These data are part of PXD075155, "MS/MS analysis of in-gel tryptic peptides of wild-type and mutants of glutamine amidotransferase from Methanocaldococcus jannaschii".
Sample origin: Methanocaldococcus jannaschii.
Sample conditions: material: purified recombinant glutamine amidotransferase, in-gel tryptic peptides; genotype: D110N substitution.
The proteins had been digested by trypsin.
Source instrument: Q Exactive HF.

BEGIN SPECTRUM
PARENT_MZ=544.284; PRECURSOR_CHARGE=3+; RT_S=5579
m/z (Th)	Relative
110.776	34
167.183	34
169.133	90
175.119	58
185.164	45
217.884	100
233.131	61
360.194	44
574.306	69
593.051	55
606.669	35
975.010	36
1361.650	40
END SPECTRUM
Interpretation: M(ox)IVILDNGGQYVHR
Conf.: 60%
Runners-up: none
Annotated peaks:
574.306,y4
233.131,a2
175.119,y1
360.194,b3